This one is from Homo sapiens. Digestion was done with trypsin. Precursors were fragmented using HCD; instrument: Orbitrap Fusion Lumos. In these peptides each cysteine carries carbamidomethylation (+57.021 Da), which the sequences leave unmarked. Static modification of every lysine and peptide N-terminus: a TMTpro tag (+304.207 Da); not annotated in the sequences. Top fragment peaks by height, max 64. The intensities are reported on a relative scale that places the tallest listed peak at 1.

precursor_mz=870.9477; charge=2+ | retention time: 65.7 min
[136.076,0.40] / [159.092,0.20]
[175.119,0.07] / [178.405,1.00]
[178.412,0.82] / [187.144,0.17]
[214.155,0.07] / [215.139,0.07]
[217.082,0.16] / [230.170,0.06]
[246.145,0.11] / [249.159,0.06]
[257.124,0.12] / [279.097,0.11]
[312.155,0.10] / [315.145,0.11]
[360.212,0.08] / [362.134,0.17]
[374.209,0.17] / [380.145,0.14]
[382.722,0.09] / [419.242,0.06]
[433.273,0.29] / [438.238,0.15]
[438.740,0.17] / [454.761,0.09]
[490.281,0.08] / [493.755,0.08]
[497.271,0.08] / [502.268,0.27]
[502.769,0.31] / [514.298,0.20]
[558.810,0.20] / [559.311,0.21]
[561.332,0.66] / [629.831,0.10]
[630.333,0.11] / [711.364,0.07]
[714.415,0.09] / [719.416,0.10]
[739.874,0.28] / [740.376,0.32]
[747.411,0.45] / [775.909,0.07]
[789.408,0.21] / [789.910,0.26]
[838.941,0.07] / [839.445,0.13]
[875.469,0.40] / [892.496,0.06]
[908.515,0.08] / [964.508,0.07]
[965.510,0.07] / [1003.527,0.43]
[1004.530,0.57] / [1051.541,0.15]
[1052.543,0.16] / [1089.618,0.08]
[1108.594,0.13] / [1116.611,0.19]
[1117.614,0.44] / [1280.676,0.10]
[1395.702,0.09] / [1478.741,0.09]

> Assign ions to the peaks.
y2 +LN 246.145, b1 +Q 433.273, b2 +Q 561.332, b3 +W 747.411, b4 +Q 875.469, b5 +Q 1003.527, b6 +L 1116.611, a3 719.416, internal YDT-H2O 362.134, internal YDT 380.145, immonium Y 136.076, immonium W 159.092

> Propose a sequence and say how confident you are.
#1 QQWQQLYDTLN (confidence 99%)

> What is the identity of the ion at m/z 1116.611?
The ion at m/z 1116.611 is b6, corresponding to the first 6 residues (QQWQQL), charge 1+.

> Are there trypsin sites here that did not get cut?
None.

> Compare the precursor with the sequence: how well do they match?
Theory gives m/z 870.9474; the error is then +0.3 ppm.

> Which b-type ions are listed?
b1, b2, b3, b4, b5 and b6.